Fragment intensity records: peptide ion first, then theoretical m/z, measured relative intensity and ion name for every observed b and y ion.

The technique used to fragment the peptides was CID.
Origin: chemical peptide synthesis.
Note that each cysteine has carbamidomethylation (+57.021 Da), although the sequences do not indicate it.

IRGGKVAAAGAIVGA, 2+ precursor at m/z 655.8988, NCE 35
246.145:2 = y3+
270.192:4 = b2+
327.214:4 = b3+
341.722:7 = b7++
359.229:2 = y4+
377.240:3 = b8++
384.235:9 = b4+
412.759:8 = b9++
430.266:3 = y5+
441.269:7 = b10++
464.285:2 = y11++
476.788:27 = b11++
487.287:2 = y6+
492.795:5 = y12++
512.330:14 = b5+
521.306:3 = y13++
533.330:83 = b12++
558.325:5 = y7+
582.864:100 = b13++
599.357:6 = y14++
611.399:73 = b6+
629.362:7 = y8+
682.436:18 = b7+
700.399:3 = y9+
753.473:23 = b8+
799.467:2 = y10+
824.510:23 = b9+
881.532:7 = b10+
952.569:14 = b11+
984.584:1 = y12+
1041.605:2 = y13+
1065.653:12 = b12+

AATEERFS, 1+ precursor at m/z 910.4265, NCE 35
373.172:3 = b4+
409.219:28 = y3+
502.214:5 = b5+
538.262:91 = y4+
658.315:100 = b6+
667.305:4 = y5+
768.352:10 = y6+
805.384:86 = b7+
839.389:4 = y7+

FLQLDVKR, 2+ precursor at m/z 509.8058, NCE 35
175.119:10 = y1+
261.160:25 = b2+
303.214:8 = y2+
379.730:42 = y6++
389.218:29 = b3+
402.282:31 = y3+
436.272:42 = y7++
502.302:3 = b4+
517.309:40 = y4+
617.329:7 = b5+
630.393:85 = y5+
716.398:5 = b6+
758.452:100 = y6+
871.536:3 = y7+

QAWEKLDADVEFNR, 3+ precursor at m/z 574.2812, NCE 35
289.162:6 = y2+
332.674:9 = y5++
436.230:60 = y3+
529.251:6 = b9++
539.762:6 = y9++
565.273:100 = y4+
603.809:14 = y10++
643.320:9 = b5+
664.341:26 = y5+
668.331:11 = y11++
761.370:63 = y12++
779.368:14 = y6+
850.405:11 = y7+
965.432:6 = y8+

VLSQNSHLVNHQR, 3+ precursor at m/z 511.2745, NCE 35
213.160:4 = b2+
552.786:3 = y9++
554.279:2 = y4+
616.816:2 = y10++
660.332:100 = y11++
716.874:9 = y12++

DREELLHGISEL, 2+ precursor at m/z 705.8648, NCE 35
261.145:2 = y2+
272.135:2 = b2+
348.177:7 = y3+
401.178:3 = b3+
447.227:24 = b7++
461.261:4 = y4+
475.738:100 = b8++
505.779:3 = y9++
518.282:51 = y5+
530.221:12 = b4+
532.280:53 = b9++
570.301:2 = y10++
575.796:32 = b10++
640.318:96 = b11++
643.305:19 = b5+
648.351:67 = y11++
655.341:45 = y6+
756.389:65 = b6+
768.425:11 = y7+
881.509:6 = y8+
893.448:75 = b7+
950.469:11 = b8+
1010.552:2 = y9+
1063.553:18 = b9+
1139.594:2 = y10+
1150.585:4 = b10+

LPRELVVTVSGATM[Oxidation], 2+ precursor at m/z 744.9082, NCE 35
267.101:17 = y2+
338.138:4 = y3+
367.245:1 = b3+
395.159:7 = y4+
482.192:50 = y5+
496.288:3 = b4+
504.316:1 = b9++
547.832:3 = b10++
581.260:18 = y6+
609.372:13 = b5+
611.861:6 = b12++
639.840:7 = y12++
662.385:11 = b13++
682.308:52 = y7+
688.366:7 = y13++
708.440:44 = b6+
781.376:20 = y8+
807.509:90 = b7+
880.444:5 = y9+
908.556:27 = b8+
1007.625:100 = b9+
1094.657:29 = b10+
1151.678:9 = b11+
1222.715:45 = b12+
1323.763:15 = b13+

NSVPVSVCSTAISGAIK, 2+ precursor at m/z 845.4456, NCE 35
301.151:10 = b3+
388.255:2 = y4+
475.287:5 = y5+
497.272:2 = b5+
588.372:3 = y6+
659.409:3 = y7+
683.372:3 = b7+
695.374:100 = y14++
744.908:14 = y15++
760.456:2 = y8+
788.424:1 = y16++
1007.519:13 = y10+
1106.587:4 = y11+
1193.620:13 = y12+
1215.604:3 = b12+
1302.636:1 = b13+
1389.741:61 = y14+
1543.778:1 = b16+

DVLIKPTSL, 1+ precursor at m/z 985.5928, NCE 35
328.187:100 = b3+
417.234:20 = y4+
441.271:74 = b4+
545.329:70 = y5+
569.366:5 = b5+
658.413:29 = y6+
666.419:9 = b6+
767.466:14 = b7+
771.497:16 = y7+
854.498:27 = b8+
870.566:27 = y8+